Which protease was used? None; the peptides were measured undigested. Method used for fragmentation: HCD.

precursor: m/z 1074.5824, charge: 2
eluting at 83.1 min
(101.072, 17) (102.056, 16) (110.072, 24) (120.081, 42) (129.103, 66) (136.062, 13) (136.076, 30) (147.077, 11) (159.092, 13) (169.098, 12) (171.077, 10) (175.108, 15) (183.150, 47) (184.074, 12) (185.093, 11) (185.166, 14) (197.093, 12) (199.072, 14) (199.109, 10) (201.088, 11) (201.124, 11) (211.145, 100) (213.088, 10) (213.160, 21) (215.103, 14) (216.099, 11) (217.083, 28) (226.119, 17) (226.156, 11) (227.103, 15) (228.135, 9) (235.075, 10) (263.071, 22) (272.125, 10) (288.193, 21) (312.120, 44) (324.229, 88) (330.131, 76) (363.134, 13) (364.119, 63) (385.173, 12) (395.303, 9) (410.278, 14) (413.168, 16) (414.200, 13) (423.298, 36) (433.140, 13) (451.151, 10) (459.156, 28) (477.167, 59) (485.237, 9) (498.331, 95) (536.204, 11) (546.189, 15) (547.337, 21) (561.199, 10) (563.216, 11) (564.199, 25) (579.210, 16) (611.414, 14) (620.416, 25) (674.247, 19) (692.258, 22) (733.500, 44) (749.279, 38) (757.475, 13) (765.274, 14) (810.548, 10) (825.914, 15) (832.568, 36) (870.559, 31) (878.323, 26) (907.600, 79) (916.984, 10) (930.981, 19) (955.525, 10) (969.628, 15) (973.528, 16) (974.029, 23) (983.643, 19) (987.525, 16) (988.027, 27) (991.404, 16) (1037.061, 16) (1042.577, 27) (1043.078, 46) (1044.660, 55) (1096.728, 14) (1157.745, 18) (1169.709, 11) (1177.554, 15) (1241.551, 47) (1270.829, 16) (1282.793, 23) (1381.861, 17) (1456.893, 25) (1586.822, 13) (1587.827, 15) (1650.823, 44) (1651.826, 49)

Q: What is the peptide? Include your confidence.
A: [Acetyl]-ATDM[Oxidation]SQGELIHPKALPLIVG
Probability correct: 0.99

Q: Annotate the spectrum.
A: 101.072 imm Q, 102.056 imm E, 110.072 imm H, 175.108 y2, 197.093 b2-H2O, 215.103 b2, 288.193 y3, 312.120 b3-H2O, 324.229 LPL internal, 330.131 b3, 363.134 M[Oxidation]SQ internal, 364.119 TDM[Oxidation] internal, 410.278 PKAL internal, 413.168 b4-CH4SO, 423.298 PLIV internal, 451.151 TDM[Oxidation]S internal, 459.156 b4-H2O, 477.167 b4, 498.331 y5, 536.204 a5, 546.189 b5-H2O, 564.199 b5, 611.414 y6, 620.416 PKALPL internal, 674.247 b6-H2O, 692.258 b6, 749.279 b7, 810.548 y8, 825.914 b15 2+, 878.323 b8, 907.600 y9, 930.981 b17 2+, 987.525 b18 2+, 988.027 b18 2+ isotope, 991.404 b9, 1037.061 b19 2+, 1042.577 precursor-CH4SO 2+, 1043.078 precursor-CH4SO 2+ isotope, 1044.660 y10, 1157.745 y11, 1177.554 b11-CH4SO, 1241.551 b11, 1270.829 y12, 1381.861 y13-H2O, 1456.893 y14, 1586.822 b15-CH4SO, 1587.827 b15-CH4SO isotope, 1650.823 b15, 1651.826 b15 isotope

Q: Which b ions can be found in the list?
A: b2, b3, b4, b5, b6, b7, b8, b9, b11, b15, b17, b18 and b19.

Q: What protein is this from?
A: Heterochromatin protein 1-binding protein 3 (Hp1bp3, Q3TEA8), residues 2 to 21.

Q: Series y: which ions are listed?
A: y2, y3, y5, y6, y8, y9, y10, y11, y12 and y14.